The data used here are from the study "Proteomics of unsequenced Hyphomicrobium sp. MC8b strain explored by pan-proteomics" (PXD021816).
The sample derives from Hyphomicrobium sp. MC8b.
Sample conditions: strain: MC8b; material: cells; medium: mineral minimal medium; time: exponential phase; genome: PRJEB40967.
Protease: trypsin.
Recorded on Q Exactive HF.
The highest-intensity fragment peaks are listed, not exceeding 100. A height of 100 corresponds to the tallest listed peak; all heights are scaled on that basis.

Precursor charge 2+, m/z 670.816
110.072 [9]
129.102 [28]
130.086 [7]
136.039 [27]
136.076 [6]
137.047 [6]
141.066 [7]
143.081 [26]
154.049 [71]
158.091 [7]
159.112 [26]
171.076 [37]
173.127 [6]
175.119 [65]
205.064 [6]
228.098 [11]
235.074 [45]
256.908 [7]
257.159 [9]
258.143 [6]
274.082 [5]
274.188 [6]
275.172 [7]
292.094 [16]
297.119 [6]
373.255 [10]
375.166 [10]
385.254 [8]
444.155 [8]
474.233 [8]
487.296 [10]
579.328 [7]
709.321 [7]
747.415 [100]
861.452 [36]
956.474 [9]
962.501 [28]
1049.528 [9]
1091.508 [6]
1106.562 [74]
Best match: SM[Oxidation]GSTNPYNVVR
Estimated confidence: confident, 99%
Alternative assignments: none close
Chemical formula: C55H89N17O20S
Theoretical neutral mass: 1339.6190 Da
Bonds covered: 9 of 11
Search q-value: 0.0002
Ion assignments:
Y immonium 136.076
y(1)-NH3 158.091
b(2)-CH4SO 171.076
y(1) 175.119
internal M[Oxidation]G 205.064
b(3)-CH4SO 228.098
b(2) 235.074
y(2)-NH3 257.159
b(3)-H2O 274.082
y(2) 274.188
b(3) 292.094
y(3) 373.255
internal NPY 375.166
internal PYNV 474.233
y(4) 487.296
y(6) 747.415
y(7) 861.452
y(8) 962.501
y(9) 1049.528
y(10) 1106.562